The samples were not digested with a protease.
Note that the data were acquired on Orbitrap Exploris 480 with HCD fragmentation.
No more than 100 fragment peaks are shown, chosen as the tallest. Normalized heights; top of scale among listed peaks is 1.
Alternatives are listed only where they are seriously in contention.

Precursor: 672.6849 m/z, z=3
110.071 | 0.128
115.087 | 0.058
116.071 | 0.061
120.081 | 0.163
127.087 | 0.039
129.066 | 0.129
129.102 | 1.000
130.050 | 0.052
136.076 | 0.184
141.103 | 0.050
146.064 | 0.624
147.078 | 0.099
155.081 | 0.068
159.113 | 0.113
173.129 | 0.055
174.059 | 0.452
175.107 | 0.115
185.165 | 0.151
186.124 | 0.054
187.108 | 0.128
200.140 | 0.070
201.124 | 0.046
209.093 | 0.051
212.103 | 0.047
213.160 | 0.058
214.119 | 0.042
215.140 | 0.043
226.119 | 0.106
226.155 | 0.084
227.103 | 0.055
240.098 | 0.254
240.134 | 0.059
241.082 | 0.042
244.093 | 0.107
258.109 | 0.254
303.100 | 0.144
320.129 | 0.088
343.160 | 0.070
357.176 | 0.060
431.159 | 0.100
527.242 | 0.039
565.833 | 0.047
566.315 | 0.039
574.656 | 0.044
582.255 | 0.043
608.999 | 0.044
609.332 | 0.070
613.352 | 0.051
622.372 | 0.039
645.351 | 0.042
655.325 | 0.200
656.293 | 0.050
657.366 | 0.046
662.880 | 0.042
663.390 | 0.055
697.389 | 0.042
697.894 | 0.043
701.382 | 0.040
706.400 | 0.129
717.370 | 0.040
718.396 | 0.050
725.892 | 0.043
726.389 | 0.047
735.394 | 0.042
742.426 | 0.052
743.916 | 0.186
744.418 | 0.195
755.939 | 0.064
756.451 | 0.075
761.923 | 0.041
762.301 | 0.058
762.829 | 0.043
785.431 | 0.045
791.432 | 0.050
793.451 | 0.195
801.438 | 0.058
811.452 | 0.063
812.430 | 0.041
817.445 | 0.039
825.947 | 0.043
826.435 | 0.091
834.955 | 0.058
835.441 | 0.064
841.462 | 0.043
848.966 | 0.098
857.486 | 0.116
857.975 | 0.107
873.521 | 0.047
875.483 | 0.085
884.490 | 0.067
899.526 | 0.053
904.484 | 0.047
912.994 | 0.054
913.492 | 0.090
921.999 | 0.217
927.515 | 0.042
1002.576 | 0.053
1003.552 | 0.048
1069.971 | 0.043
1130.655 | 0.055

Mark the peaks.
175.107 y2, 873.521 y9, 1002.576 y10, 1130.655 y11, 565.833 y11^2+, 622.372 y12^2+, 743.916 y14^2+, 793.451 y15^2+, 857.486 y16^2+, 921.999 y17^2+, 174.059 b1, 303.100 b2, 431.159 b3, 735.394 y14-NH3^2+, 848.966 y16-NH3^2+, 912.994 y17-H2O^2+, 913.492 y17-NH3^2+, 146.064 a1, 343.160 int(VNE), 357.176 int(EQV), 744.418 y14^2+ M+1

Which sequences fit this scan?
(ac)-MEQVNELKEKGNKALSVG
Confidence: 99%